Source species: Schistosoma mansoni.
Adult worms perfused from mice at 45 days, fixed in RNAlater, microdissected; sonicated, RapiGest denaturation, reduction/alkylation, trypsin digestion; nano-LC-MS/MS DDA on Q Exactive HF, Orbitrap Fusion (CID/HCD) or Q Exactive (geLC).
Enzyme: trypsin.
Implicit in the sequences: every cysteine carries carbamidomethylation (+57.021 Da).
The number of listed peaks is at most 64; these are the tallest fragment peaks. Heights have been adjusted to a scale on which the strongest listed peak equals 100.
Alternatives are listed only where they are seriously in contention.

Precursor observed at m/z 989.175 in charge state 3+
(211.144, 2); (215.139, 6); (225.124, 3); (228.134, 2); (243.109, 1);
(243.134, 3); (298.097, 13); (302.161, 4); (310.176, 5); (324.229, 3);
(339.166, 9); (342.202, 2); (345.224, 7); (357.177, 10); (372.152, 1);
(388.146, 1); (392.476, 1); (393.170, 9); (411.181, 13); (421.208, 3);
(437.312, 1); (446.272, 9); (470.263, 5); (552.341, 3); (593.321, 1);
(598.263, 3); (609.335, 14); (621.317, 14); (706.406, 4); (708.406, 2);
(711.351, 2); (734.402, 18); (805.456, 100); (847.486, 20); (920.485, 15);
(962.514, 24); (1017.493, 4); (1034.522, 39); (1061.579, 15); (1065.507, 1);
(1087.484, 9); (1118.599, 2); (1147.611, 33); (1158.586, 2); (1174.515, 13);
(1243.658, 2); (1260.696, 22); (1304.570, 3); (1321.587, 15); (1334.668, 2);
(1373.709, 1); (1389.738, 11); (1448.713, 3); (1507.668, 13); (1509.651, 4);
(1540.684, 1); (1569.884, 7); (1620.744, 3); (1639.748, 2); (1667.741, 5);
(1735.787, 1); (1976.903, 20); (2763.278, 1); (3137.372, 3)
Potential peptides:
  HCLPILLDVGTDNQELLNDPVYTGIR - 99%
Chemical formula: C130H209N35O42S
Monoisotopic mass: 2964.5015 Da
Explained intensity: 75%
Backbone bonds with an ion: 20 of 25
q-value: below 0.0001
Precursor neutral mass: 2964.503 Da
Order not fixed by the main ion series: H1-C2, P4-I5, T11-D12, G24-R26
Fragment ions: [(211.144, "LP internal"), (215.139, "EL-CO internal"), (225.124, "EL-H2O internal"), (228.134, "LN internal"), (243.109, "NQ internal"), (243.134, "EL internal"), (298.097, "b2+"), (324.229, "LPI internal"), (342.202, "LLD internal"), (345.224, "y3+"), (372.152, "NQE internal"), (388.146, "GTDN internal"), (393.170, "b3-H2O+"), (411.181, "b3+"), (421.208, "VYTG internal"), (437.312, "LPIL internal"), (446.272, "y4+"), (470.263, "ELLN internal"), (552.341, "PILLD internal"), (593.321, "a5+"), (609.335, "y5+"), (621.317, "b5+"), (706.406, "a6+"), (708.406, "y6+"), (734.402, "b6+"), (805.456, "y7+"), (847.486, "b7+"), (920.485, "y8+"), (962.514, "b8+"), (1017.493, "y9-NH3+"), (1034.522, "y9+"), (1061.579, "b9+"), (1118.599, "b10+"), (1147.611, "y10+"), (1243.658, "y11-NH3+"), (1260.696, "y11+"), (1334.668, "b12+"), (1389.738, "y12+"), (1448.713, "b13+")]